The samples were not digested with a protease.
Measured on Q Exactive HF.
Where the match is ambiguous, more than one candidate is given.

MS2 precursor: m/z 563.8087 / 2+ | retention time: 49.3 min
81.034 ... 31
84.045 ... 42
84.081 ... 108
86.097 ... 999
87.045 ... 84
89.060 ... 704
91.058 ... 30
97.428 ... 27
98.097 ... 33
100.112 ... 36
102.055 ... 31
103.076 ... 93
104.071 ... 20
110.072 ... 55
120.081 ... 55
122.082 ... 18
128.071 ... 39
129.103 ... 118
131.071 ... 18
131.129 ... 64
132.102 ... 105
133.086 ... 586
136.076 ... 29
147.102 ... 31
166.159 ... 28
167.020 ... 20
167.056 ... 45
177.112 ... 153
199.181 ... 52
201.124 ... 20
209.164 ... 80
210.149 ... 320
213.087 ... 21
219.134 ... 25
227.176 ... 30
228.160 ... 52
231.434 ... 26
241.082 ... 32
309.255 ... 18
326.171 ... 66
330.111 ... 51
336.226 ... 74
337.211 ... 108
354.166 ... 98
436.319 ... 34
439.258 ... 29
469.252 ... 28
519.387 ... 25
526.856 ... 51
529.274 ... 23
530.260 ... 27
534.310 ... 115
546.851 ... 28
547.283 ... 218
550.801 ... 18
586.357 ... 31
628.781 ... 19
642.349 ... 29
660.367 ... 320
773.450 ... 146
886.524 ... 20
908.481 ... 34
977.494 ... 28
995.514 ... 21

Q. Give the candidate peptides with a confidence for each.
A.
#1 (pyro)-QEIIIRDGSL [99%]

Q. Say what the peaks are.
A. 132.102 y1, 219.134 y2, 547.283 y5, 660.367 y6, 773.450 y7, 241.082 b2, 354.166 b3, 908.481 b8, 995.514 b9, 201.124 y2-H2O, 529.274 y5-H2O, 530.260 y5-NH3, 84.045 a1, 213.087 a2, 326.171 a3, 86.097 imm L/I, 102.055 imm E

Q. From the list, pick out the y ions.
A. y1, y2, y5, y6 and y7.